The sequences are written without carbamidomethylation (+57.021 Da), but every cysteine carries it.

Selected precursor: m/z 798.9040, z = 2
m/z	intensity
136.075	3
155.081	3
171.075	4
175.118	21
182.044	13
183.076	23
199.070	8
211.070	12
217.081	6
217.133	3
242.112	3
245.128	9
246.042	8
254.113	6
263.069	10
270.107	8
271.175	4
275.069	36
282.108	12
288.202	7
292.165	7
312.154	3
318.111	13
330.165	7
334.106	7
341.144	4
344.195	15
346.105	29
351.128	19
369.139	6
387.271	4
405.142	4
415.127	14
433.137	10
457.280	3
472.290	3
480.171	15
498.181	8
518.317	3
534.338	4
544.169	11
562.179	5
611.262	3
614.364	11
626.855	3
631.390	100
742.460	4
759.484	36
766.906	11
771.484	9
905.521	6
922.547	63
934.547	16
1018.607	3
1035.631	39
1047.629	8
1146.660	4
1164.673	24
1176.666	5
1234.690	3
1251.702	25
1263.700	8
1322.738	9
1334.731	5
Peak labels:
175.118 → y1 +R
288.202 → y2 +I
387.271 → y3 +V
534.338 → y4 +F
631.390 → y5 +P
759.484 → y6 +K
922.547 → y7 +Y
1035.631 → y8 +L
518.317 → y8++
1164.673 → y9 +E
1251.702 → y10 +S
1322.738 → y11 +A
275.069 → b2 +(+27.99)-DM
346.105 → b3 +A
433.137 → b4 +S
562.179 → b5 +E
271.175 → y2-NH3
614.364 → y5-NH3
742.460 → y6-NH3
905.521 → y7-NH3
1018.607 → y8-NH3
1146.660 → y9-H2O
415.127 → b4-H2O
544.169 → b5-H2O
318.111 → a3
405.142 → a4
199.070 → internal SE-H2O
217.081 → internal SE
217.133 → internal PF-CO
245.128 → internal PF
292.165 → internal YK
312.154 → internal SEL-H2O
330.165 → internal SEL
344.195 → internal PFV
457.280 → internal PFVI
472.290 → internal KPFV
136.075 → imm(Y)
Best match: (+27.99)-DMASELYKPFVIR
Conf.: 0.90
Alternatives: none
Modifications: formylation on the N-terminus
Elemental formula: C73H113N17O21S
Calculated mass: 1595.8018 Da
Precursor error: -5.2 ppm
Explained intensity: 71%
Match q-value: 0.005
Protein match: DNA-directed RNA polymerase subunit beta' (rpoC, A5FIJ4)
Organism: Flavobacterium johnsoniae
Precursor neutral mass: 1595.793 Da
Order not fixed by the main ion series: D1-M2

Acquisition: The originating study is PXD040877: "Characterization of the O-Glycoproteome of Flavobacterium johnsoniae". Species sampled: Flavobacterium johnsoniae UW101. Experimental condition: strain: UW101; material: soluble fraction; extract: SDS-PAGE gel bands, trypsin digest. Enzymatic digestion was performed using trypsin. Instrument used: Orbitrap Fusion Lumos.